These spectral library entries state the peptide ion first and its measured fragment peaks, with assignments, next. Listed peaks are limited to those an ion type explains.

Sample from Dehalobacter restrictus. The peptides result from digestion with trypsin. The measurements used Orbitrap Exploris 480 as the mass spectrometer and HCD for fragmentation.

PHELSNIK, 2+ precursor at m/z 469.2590
BEGIN PEAKS
110.071 ... 3423 = H immonium
129.102 ... 2505 = y(1)-H2O
130.086 ... 2124 = y(1)-NH3
147.113 ... 3350 = y(1)
200.140 ... 167 = NI-CO internal
202.082 ... 544 = SN internal
207.124 ... 1923 = a(2)
217.109 ... 287 = b(2)-H2O
228.135 ... 277 = NI internal
235.119 ... 6929 = b(2)
239.114 ... 358 = HE-CO internal
242.187 ... 197 = y(2)-H2O
243.135 ... 259 = EL internal
249.099 ... 218 = HE-H2O internal
260.197 ... 911 = y(2)
267.109 ... 1307 = HE internal
315.167 ... 526 = LSN internal
357.214 ... 217 = y(3)-NH3
362.181 ... 326 = HEL-H2O internal
364.162 ... 1137 = b(3)
374.240 ... 447 = y(3)
380.193 ... 428 = HEL internal
411.728 ... 234 = y(7)-H2O^2
420.732 ... 10000 = y(7)^2
444.209 ... 677 = ELSN internal
444.247 ... 208 = y(4)-NH3
460.253 ... 423 = p-H2O^2
461.272 ... 1355 = y(4)
467.227 ... 295 = HELS internal
477.246 ... 580 = b(4)
546.271 ... 273 = b(5)-H2O
564.282 ... 440 = b(5)
574.355 ... 2278 = y(5)
650.328 ... 193 = a(6)
660.310 ... 770 = b(6)-H2O
678.320 ... 1864 = b(6)
685.388 ... 820 = y(6)-H2O
703.398 ... 5562 = y(6)
763.407 ... 261 = a(7)
791.405 ... 371 = b(7)
840.457 ... 1826 = y(7)
END PEAKS
Certainty: 99%

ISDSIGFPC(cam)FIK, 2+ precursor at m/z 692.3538
BEGIN PEAKS
120.081 ... 1056 = F immonium
129.102 ... 1094 = y(1)-H2O
130.086 ... 759 = y(1)-NH3
147.113 ... 1821 = y(1)
173.128 ... 2688 = a(2)
201.123 ... 2455 = b(2)
203.066 ... 930 = SD internal
258.091 ... 1487 = PC(cam) internal
260.198 ... 478 = y(2)
272.088 ... 1375 = SDS-H2O internal
290.099 ... 1492 = SDS internal
298.140 ... 1167 = b(3)-H2O
316.150 ... 934 = b(3)
375.188 ... 582 = a(4)
385.171 ... 2937 = b(4)-H2O
403.182 ... 1648 = b(4)
405.159 ... 2952 = FPC(cam) internal
407.265 ... 1031 = y(3)
518.242 ... 1569 = PC(cam)FI internal
567.299 ... 562 = y(4)
664.348 ... 10000 = y(5)
811.418 ... 1224 = y(6)
868.438 ... 7236 = y(7)
981.522 ... 1343 = y(8)
1068.553 ... 1196 = y(9)
1183.580 ... 1383 = y(10)
1270.611 ... 1796 = y(11)
END PEAKS
Certainty: 99%